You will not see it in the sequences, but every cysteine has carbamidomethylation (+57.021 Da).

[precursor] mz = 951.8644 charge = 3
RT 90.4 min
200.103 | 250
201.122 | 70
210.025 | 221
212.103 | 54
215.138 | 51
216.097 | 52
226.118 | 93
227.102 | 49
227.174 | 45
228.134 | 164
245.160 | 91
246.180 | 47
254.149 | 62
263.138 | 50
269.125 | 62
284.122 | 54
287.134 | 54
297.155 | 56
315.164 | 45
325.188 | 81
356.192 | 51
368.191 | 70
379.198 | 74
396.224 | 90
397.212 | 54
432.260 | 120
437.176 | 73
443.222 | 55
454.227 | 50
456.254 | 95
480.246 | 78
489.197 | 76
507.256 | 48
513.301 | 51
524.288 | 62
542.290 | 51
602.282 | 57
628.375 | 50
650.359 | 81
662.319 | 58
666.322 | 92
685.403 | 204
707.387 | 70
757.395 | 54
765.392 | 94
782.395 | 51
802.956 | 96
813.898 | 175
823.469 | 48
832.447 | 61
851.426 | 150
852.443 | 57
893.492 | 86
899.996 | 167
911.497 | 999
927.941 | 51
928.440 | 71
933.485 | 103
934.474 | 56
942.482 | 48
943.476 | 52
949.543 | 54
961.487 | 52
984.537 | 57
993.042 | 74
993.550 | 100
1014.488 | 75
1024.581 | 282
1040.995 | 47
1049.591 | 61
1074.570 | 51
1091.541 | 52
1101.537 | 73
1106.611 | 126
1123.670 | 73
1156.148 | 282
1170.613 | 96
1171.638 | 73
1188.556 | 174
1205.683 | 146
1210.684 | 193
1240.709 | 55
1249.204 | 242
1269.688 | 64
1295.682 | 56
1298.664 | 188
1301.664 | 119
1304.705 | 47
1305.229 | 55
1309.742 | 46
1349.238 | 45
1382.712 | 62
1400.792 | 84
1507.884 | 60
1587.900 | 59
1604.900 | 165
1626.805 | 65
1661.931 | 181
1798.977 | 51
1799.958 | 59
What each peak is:
* 246.180 = y2
* 432.260 = y3
* 628.375 = y5
* 685.403 = y6
* 911.497 = y8
* 456.254 = y8 2+
* 1024.581 = y9
* 1123.670 = y10
* 1210.684 = y11
* 1309.742 = y12
* 1604.900 = y15
* 802.956 = y15 2+
* 1661.931 = y16
* 1798.977 = y17
* 899.996 = y17 2+
* 949.543 = y18 2+
* 993.042 = y19 2+
* 1049.591 = y20 2+
* 1106.611 = y21 2+
* 1156.148 = y22 2+
* 1205.683 = y23 2+
* 1249.204 = y24 2+
* 228.134 = b3
* 356.192 = b4
* 443.222 = b5
* 542.290 = b6
* 893.492 = y8-H2O
* 1587.900 = y15-NH3
* 984.537 = y19-NH3 2+
* 1304.705 = y25-NH3 2+
* 524.288 = b6-H2O
* 1295.682 = b26-NH3 2+
* 200.103 = internal-AQ
* 201.122 = internal-LS
* 216.097 = internal-QS
* 227.102 = internal-PE
* 254.149 = internal-GPV
* 269.125 = internal-AQS-H2O
* 284.122 = internal-PEG
* 287.134 = internal-AQS
* 297.155 = internal-QSV-H2O
* 315.164 = internal-QSV
* 480.246 = internal-PEGPV
* 666.322 = internal-PEGPVW
* 993.550 = y19 2+ iso1
Best match: GVAQSVVNLSVHGPPTVSVLPEGPVWVK via the M+1 peak
Estimated confidence: 90%
Other contenders: -
PTMs: none | Elemental formula: C131H210N34O37 | Calculated mass: 2851.5596 Da | Cleavages seen: 20 of 27 | Observed mass: 2852.571 Da (M+1 peak) | Residues the ladder does not order: G1-A3, P14-T16, P21-E22, P24-V25, V27-K28

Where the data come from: The sample material stems from Homo sapiens. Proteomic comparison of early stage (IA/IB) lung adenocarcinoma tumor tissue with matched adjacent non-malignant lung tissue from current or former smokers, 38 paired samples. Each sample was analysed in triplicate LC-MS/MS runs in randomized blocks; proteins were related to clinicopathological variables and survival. Recorded for this sample: material: lung tissue; clinical group: adjacent non-malignant lung tissue; method: nanoLC-MS/MS, Q Exactive Plus, data-dependent, label-free. Fragmentation | HCD.